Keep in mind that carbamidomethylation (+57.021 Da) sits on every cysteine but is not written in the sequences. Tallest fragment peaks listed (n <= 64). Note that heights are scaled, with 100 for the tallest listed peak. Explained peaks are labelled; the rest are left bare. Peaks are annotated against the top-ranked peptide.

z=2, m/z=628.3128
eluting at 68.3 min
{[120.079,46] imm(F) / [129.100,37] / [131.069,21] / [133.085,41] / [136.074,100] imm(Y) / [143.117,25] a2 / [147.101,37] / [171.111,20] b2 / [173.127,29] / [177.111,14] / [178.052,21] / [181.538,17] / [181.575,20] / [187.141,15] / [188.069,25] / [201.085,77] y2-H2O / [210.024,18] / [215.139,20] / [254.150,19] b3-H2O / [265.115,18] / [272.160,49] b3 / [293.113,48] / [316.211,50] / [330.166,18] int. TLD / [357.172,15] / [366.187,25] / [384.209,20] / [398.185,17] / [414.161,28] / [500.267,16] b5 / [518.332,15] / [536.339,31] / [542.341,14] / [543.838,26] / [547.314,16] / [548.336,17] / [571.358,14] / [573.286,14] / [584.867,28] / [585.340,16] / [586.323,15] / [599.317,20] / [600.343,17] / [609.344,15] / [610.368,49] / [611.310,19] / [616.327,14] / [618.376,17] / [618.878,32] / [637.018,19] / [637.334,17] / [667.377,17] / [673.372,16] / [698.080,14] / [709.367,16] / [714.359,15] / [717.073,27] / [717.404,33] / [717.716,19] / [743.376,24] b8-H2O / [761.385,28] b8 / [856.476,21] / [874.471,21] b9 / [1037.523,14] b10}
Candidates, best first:
1. AVTLDGGFIYEA (confidence 99%)
Modifications: none; Calculated mass: 1254.6132 Da; Mass error: -1.7 ppm; Bond coverage: 6 of 11; From protein: Lactotransferrin (LTF, P02788); Location: 75-86; Species: Homo sapiens; Neutral mass: 1254.611 Da; Residues whose order the peaks leave open: A1-V2, L4-D5, G6-F8, E11-A12

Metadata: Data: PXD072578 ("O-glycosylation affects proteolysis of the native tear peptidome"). The sample comes from Homo sapiens. The sample: material: tear fluid; extract: endogenous peptides (10 kDa filtrate). Digestion enzyme: none used. Which instrument and fragmentation? Orbitrap Eclipse and HCD.